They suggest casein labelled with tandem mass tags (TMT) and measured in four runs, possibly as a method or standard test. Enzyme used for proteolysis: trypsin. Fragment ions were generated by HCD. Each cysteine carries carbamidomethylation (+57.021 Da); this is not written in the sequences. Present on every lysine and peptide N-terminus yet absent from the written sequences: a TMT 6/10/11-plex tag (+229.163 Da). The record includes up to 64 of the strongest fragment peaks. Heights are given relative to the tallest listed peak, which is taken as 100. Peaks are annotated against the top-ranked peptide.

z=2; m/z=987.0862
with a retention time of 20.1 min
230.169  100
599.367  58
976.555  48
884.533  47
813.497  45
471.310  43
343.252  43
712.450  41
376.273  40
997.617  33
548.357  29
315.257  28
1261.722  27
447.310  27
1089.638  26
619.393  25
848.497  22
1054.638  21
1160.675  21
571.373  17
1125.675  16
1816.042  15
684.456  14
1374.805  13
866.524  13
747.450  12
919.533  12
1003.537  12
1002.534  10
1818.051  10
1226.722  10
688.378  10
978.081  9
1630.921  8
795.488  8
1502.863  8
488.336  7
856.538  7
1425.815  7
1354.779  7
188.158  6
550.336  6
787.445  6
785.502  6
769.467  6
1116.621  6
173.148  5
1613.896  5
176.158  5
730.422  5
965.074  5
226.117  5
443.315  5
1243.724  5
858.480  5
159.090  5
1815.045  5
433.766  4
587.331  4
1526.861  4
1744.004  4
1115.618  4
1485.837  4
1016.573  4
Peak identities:
  230.17 intact tag
  315.26 a1
  343.25 b1
  376.27 y1
  443.32 a2
  447.31 y2
  471.31 b2
  548.36 y3
  571.37 a3
  599.37 b3
  619.39 y4
  684.46 a4
  712.45 b4
  730.42 y5-NH3
  747.45 y5
  785.50 a5
  795.49 b5-H2O
  813.50 b5
  848.50 y6
  856.54 a6
  866.52 b6-H2O
  884.53 b6
  919.53 y7
  976.56 y8
  978.08 prec-H2O 2+
  997.62 b7
  1054.64 b8
  1089.64 y9
  1125.68 b9
  1160.68 y10
  1226.72 b10
  1261.72 y11
  1354.78 b11
  1374.81 y12
  1425.82 b12
  1485.84 y13-NH3
  1502.86 y13
  1526.86 b13
  1613.90 y14-NH3
  1630.92 y14
Match: IQQLTALGATQATAK
Probability: 99%
Modifications: only the fixed ones; Calculated mass: 1972.1723 Da; Error: -7.3 ppm; Explained intensity: 86%; Backbone bonds with an ion: 14 of 14; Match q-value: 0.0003